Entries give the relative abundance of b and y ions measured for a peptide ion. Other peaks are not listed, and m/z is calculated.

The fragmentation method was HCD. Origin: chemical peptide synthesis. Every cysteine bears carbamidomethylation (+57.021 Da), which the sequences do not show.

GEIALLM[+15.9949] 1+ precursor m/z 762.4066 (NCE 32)
166.053=0.41 y1
187.071=0.08 b2
279.137=0.49 y2
300.155=0.67 b3
371.193=1.00 b4
392.221=0.13 y3
463.258=0.05 y4
484.277=0.30 b5
597.361=0.02 b6

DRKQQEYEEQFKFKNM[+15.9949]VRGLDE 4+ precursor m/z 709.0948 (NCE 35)
148.060=1.00 y1
263.087=0.31 y2
264.648=0.35 b4++
272.135=0.45 b2
328.677=0.25 b5++
376.171=0.11 y3
393.199=0.42 b6++
400.230=0.29 b3
474.730=0.36 b7++
528.289=0.47 b4
539.252=0.35 b8++
543.280=0.04 y13+++
586.294=0.13 y14+++
589.294=0.27 y5
603.773=0.27 b9++
612.806=0.24 y10++
628.979=0.13 b14+++
629.309=0.13 y15+++
656.347=0.35 b5
667.802=0.25 b10++
676.853=0.35 y11++
688.362=0.27 y6
750.387=0.25 y12++
785.390=0.40 b6
814.417=0.13 y13++
835.398=0.07 y7
878.938=0.27 y14++
943.459=0.24 y15++
948.453=0.11 b7
949.441=0.36 y8
1024.991=0.15 y16++
1077.536=0.24 y9
1206.539=0.07 b9
1224.604=0.13 y10

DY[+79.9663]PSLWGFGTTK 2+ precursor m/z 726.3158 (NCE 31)
147.113=0.08 y1
248.160=0.07 y2
349.208=0.03 y3
359.064=0.80 b2
406.230=0.16 y4
456.117=0.03 b3
543.149=0.07 b4
547.287=0.72 y10++
553.298=0.12 y5
610.320=0.61 y6
656.233=0.04 b5
668.802=0.02 y11++
796.399=0.74 y7
842.312=0.03 b6
909.483=0.33 y8
996.515=0.35 y9
1093.568=1.00 y10

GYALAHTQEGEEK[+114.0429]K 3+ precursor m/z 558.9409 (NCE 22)
221.092=0.16 b2
292.129=0.10 b3
352.682=0.01 y5++
389.251=0.01 y2
405.213=0.02 b4
486.233=0.03 b9++
518.293=0.02 y3
579.265=0.01 b11++
600.286=0.04 y9++
635.805=0.20 y10++
647.336=0.01 y4
692.347=0.29 y11++
704.357=0.05 y5
727.865=1.00 y12++
833.400=0.02 y6

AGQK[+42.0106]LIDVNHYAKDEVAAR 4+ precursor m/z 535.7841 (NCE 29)
129.066=0.15 b2
175.119=0.11 y1
214.119=0.04 b4++
257.124=0.13 b3
317.193=0.22 y3
416.262=0.22 y4
427.230=0.19 b4
430.235=0.05 y8++
458.237=0.11 y12+++
496.579=0.20 y13+++
511.767=0.19 y9++
534.274=0.48 y14+++
540.314=0.13 b5
545.304=0.21 y5
571.969=0.47 y15+++
580.296=0.15 y10++
628.671=0.58 y16+++
637.318=0.22 y11++
660.331=0.14 y6
686.852=0.20 y12++
690.364=0.04 y18+++
744.365=1.00 y13++
768.425=0.04 b7
788.426=0.04 y7
800.908=0.65 y14++
857.450=0.27 y15++
859.463=0.13 y8

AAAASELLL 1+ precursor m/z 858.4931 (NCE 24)
285.156=0.03 b4
372.188=0.03 b5
487.313=0.03 y4
501.230=0.20 b6
574.345=0.04 y5
614.314=0.80 b7
645.382=0.02 y6
716.419=0.03 y7
727.398=1.00 b8

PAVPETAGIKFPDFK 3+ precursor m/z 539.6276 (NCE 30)
147.113=0.09 y1
169.097=0.50 b2
268.166=0.20 b3
294.181=0.43 y2
476.269=0.02 y8++
506.261=0.08 y4
511.787=0.01 y9++
556.311=0.02 b11++
562.311=0.07 y10++
626.832=0.03 y11++
653.329=0.08 y5
662.351=0.12 b13++
666.346=0.11 b7
675.359=1.00 y12++
723.367=0.03 b8
724.893=0.23 y13++
760.411=0.08 y14++
781.424=0.08 y6
836.451=0.02 b9
951.530=0.07 y8
1022.567=0.03 y9
1123.615=0.05 y10
1349.710=0.01 y12

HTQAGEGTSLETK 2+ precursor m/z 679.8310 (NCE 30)
147.113=0.21 y1
239.114=1.00 b2
248.160=0.75 y2
341.151=0.01 b7++
367.172=0.11 b3
377.203=0.16 y3
391.675=0.01 b8++
438.210=0.16 b4
490.287=0.09 y4
495.231=0.04 b5
577.319=0.11 y5
606.778=0.03 b12++
611.302=0.07 y12++
624.274=0.14 b6
678.367=0.06 y6
681.295=0.04 b7
735.388=0.22 y7
782.343=0.09 b8
864.431=0.06 y8
869.375=0.17 b9
921.452=0.35 y9
982.459=0.14 b10
992.490=0.47 y10
1111.501=0.35 b11
1120.548=0.50 y11
1212.549=0.08 b12
1221.596=0.43 y12